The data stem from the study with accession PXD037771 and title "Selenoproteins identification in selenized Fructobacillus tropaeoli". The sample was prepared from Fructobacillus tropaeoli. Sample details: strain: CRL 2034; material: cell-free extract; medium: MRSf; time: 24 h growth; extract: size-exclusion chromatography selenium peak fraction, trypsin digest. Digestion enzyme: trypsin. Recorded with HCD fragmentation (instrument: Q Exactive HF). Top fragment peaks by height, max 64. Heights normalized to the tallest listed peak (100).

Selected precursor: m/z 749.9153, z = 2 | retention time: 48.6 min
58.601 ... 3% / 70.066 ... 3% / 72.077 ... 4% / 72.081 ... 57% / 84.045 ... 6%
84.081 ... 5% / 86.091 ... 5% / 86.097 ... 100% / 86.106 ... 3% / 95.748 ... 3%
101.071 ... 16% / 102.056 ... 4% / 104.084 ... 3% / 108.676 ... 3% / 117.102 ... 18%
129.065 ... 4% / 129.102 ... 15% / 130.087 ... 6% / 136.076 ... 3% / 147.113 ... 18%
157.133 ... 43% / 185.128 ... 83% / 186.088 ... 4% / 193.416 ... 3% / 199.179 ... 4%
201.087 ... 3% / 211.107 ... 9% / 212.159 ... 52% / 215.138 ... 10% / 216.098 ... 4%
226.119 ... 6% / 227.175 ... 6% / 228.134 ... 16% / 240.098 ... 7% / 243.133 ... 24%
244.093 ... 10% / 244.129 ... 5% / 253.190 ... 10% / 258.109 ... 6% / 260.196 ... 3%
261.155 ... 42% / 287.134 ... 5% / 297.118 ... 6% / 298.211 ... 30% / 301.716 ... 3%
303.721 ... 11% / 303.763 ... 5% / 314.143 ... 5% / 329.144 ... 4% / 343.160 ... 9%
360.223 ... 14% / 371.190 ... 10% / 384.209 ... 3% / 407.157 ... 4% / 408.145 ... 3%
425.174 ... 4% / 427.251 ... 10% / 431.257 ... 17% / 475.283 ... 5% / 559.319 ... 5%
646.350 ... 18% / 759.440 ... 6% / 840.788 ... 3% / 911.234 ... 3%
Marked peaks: y1 +K 147.113; y2 +N 261.155; y3 +V 360.223; y4 +A 431.257; y5 +Q 559.319; y6 +S 646.350; y7 +L 759.440; b2 +AL 185.128; b3 +L 298.211; b4 +E 427.251; y1-H2O 129.102; y1-NH3 130.087; y2-NH3 244.129; a2 157.133; internal QG 186.088; internal LL-CO 199.179; internal LE-CO 215.138; internal SQ 216.098; internal LL 227.175; internal EQ-H2O 240.098; internal LE 243.133; internal EQ 258.109; internal SQA 287.134; internal QGQ 314.143; internal LEQ 371.190; V immonium 72.081; E-H2O immonium 84.045; K-NH3 immonium 84.081; L/I immonium 86.097; Q immonium 101.071; E immonium 102.056
Ranked matches:
1. ALLEQGQLSQAVNK, probability 0.99
Mods: none | Calculated monoisotopic mass: 1497.8151 Da | Mass error: +0.6 ppm | Matched intensity: 72% | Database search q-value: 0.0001 | From protein: Interacts with FtsZ and MinD (DivIVA) (FTRO_0012580, A0A3F3GWU6) | Organism: Fructobacillus tropaeoli | Observed mass: 1497.816 Da